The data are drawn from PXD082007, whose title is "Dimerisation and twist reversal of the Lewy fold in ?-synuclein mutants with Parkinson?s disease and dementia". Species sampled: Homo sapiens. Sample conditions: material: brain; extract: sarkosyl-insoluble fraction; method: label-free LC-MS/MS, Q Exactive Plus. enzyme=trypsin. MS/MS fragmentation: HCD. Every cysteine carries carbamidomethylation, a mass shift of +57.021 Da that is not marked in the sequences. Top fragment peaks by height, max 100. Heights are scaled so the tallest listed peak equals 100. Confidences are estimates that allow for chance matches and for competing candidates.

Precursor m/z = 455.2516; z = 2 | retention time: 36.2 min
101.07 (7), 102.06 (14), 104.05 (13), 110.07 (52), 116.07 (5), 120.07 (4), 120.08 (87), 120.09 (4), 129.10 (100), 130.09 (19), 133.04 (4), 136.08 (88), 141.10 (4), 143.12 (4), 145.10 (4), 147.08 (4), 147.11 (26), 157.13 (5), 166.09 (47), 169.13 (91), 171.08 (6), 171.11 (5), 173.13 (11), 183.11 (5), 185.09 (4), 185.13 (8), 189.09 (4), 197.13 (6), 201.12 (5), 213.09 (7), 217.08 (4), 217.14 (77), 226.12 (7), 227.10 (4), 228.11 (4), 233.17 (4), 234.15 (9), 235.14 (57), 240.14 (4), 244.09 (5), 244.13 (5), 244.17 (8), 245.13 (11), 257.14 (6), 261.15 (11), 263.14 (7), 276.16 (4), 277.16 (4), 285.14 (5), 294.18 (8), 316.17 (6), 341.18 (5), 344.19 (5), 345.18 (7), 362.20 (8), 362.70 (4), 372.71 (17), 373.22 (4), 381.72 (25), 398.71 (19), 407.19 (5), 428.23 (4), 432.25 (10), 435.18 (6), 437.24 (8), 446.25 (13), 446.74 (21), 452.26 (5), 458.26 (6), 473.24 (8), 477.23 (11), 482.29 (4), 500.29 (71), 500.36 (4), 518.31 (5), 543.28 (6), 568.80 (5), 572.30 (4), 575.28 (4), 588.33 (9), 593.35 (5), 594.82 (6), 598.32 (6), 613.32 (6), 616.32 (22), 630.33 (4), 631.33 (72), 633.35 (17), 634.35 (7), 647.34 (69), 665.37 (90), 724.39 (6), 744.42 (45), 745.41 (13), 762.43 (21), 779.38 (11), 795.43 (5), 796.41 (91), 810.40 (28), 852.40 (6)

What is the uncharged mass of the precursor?
Neutral mass: 908.489 Da; formula: (m/z − 1.00728) × 2.

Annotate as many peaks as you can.
104.05 → Imm-M
120.08 → Imm-F
166.09 → y1
217.14 → a2
245.13 → b2
277.16 → y2-17
294.18 → y2
372.71 → b7^2
398.71 → y7^2
446.25 → precursor-18^2
446.74 → precursor-17^2
458.26 → b4
588.33 → a6
616.32 → b6
665.37 → y6
744.42 → b7
779.38 → y7-17
796.41 → y7

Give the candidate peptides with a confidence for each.
LMGRGTKF - very likely, 95%

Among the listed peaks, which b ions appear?
b2, b4, b6 and b7.

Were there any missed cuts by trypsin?
Missed cleavage count: 2; located after R4 and K7.